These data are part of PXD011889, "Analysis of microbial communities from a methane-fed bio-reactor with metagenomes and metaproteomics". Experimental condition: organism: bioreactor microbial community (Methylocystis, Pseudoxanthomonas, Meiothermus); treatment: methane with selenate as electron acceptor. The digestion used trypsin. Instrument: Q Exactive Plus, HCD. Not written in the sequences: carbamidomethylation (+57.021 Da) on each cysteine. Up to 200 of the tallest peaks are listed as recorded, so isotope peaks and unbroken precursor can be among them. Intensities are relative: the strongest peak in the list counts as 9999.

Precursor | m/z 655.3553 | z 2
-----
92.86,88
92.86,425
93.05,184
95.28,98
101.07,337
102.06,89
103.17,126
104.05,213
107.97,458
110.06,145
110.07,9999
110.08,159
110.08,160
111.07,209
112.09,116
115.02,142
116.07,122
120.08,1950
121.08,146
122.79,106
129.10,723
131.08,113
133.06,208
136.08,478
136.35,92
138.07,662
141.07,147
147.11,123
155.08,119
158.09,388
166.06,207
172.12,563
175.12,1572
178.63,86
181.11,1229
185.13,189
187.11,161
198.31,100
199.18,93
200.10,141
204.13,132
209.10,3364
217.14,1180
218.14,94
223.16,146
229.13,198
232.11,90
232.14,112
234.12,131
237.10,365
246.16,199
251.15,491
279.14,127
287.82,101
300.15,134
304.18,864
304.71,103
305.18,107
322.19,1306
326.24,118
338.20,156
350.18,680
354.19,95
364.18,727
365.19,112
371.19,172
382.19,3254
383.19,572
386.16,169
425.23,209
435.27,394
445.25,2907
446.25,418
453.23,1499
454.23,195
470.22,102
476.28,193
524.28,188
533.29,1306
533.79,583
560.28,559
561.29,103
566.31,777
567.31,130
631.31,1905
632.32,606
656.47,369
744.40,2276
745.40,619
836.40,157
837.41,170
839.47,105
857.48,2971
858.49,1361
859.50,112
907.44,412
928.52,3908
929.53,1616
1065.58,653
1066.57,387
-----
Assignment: MLHALIADAQAR (confidence 99%)
Chemical formula: C56H96N18O16S
Share of listed intensity explained: 79%
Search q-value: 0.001
Protein: Uncharacterized protein (LMG27198_26990, A0A9W6GVC9)
Location: 1-12
Stretches of unproven order: M1-L2, A9-Q10
Assignments: 101.07 -> imm Q, 104.05 -> imm M, 110.07 -> imm H, 111.07 -> imm H 13C, 112.09 -> imm R-NH3, 158.09 -> y1-NH3, 175.12 -> y1, 181.11 -> HA-CO internal, 185.13 -> AL internal, 200.10 -> AQ internal, 209.10 -> HA internal, 217.14 -> a2, 218.14 -> a2 13C, 223.16 -> LH-CO internal, 229.13 -> y2-NH3, 246.16 -> y2, 251.15 -> LH internal, 300.15 -> IAD internal, 322.19 -> LHA internal, 354.19 -> a3, 364.18 -> b3-H2O, 371.19 -> IADA internal, 382.19 -> b3, 383.19 -> b3 13C, 386.16 -> ADAQ internal, 425.23 -> a4, 435.27 -> LHAL internal, 445.25 -> y4, 446.25 -> y4 13C, 453.23 -> b4, 454.23 -> b4 13C, 524.28 -> y10-H2O²⁺, 533.29 -> y10²⁺, 533.79 -> y10²⁺ 13C, 560.28 -> y5, 566.31 -> b5, 567.31 -> b5 13C, 631.31 -> y6, 632.32 -> y6 13C, 744.40 -> y7, 745.40 -> y7 13C, 839.47 -> y8-H2O, 857.48 -> y8, 858.49 -> y8 13C, 928.52 -> y9, 929.53 -> y9 13C, 1065.58 -> y10